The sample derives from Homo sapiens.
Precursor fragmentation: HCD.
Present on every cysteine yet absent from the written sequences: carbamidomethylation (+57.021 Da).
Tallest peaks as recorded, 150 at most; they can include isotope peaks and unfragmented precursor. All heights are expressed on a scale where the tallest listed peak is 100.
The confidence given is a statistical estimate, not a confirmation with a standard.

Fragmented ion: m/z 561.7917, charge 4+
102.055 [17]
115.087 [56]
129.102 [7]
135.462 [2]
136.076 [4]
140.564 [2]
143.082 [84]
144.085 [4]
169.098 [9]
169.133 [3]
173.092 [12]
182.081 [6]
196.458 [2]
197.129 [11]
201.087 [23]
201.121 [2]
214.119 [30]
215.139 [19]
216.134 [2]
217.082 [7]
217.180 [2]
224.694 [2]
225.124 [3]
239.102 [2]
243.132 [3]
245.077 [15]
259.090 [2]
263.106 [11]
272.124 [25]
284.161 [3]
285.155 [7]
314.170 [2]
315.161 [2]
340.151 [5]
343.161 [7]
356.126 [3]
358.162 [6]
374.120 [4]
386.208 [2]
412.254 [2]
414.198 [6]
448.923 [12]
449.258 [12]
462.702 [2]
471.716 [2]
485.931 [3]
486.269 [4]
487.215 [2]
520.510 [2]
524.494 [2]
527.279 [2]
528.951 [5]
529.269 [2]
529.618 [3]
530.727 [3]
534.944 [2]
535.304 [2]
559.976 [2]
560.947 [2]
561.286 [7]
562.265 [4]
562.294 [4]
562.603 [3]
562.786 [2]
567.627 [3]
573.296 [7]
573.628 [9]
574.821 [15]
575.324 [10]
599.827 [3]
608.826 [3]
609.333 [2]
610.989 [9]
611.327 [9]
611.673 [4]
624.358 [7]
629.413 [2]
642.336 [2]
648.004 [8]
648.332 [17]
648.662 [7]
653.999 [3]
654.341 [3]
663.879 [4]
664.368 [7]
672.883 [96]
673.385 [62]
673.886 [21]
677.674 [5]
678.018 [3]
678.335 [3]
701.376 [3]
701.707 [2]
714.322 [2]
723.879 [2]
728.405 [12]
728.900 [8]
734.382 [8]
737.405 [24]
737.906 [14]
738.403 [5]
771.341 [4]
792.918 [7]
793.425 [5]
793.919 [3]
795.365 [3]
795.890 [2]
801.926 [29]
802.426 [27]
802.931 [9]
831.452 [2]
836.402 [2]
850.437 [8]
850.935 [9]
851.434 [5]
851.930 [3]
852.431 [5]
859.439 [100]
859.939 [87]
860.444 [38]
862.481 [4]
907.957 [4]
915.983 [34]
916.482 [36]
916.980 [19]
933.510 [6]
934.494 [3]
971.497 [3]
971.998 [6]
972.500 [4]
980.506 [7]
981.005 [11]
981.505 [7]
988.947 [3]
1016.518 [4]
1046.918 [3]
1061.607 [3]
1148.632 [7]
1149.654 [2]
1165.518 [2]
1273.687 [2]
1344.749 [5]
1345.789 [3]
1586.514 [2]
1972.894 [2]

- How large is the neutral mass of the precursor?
  2243.138 Da, i.e. (m/z − 1.00728) × 4.

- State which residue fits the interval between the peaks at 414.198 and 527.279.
  Peak-to-peak difference 113.081; matches leucine or isoleucine (L/I), residue mass 113.084.

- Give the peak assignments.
  y(6)	734.382
y(7)	862.481
y(8)	933.510
y(9)	1061.607
y(10)	1148.632
y(10)^2	574.821
y(11)^2	624.358
y(12)	1344.749
y(12)^2	672.883
y(12)^3	448.923
y(13)^2	737.405
y(14)^2	801.926
y(15)^2	859.439
y(15)^3	573.296
y(16)^2	915.983
y(16)^3	610.989
y(17)^2	980.506
y(17)^3	653.999
y(18)^3	677.674
b(2)	143.082
b(3)	214.119
b(4)	285.155
b(5)	414.198
b(6)	527.279
b(8)	771.341
y(1)-H2O	129.102
y(3)-H2O^2	173.092
y(12)-H2O^2	663.879
y(12)-NH3^2	664.368
y(13)-H2O^2	728.405
y(14)-H2O^2	792.918
y(15)-H2O^2	850.437
y(17)-H2O^2	971.497
y(17)-NH3^2	971.998
a(2)	115.087
int PV-CO	169.133
int PV	197.129
int AE	201.087
int EI-CO	215.139
int SK	216.134
int SE	217.082
int EI-H2O	225.124
int EI	243.132
int DE	245.077
int EE	259.090
int AAE	272.124
int PVS	284.161
int AEI	314.170
int EID-H2O	340.151
int AAAE	343.161
int EID	358.162
int DEE	374.120
int PVSK	412.254
Imm-E	102.055
b(2) isotope	144.085
y(12)^3 isotope	449.258
y(15)^3 isotope	573.628
y(10)^2 isotope	575.324
y(16)^3 isotope	611.327
y(12)^2 isotope	673.385
y(12)^2 2nd isotope	673.886
y(13)-H2O^2 isotope	728.900
y(13)^2 isotope	737.906
y(13)^2 2nd isotope	738.403
y(14)-H2O^2 isotope	793.425
y(14)^2 isotope	802.426
y(14)^2 2nd isotope	802.931
y(15)-H2O^2 isotope	850.935
y(15)-H2O^2 2nd isotope	851.434
y(15)-H2O^2 3rd isotope	851.930
y(15)^2 isotope	859.939
y(15)^2 2nd isotope	860.444
y(16)^2 isotope	916.482
y(16)^2 2nd isotope	916.980
y(17)-NH3^2 isotope	972.500
y(17)^2 isotope	981.005
y(17)^2 2nd isotope	981.505

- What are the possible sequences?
    AAAAEIDEEPVSKAKQSRSEK - 99%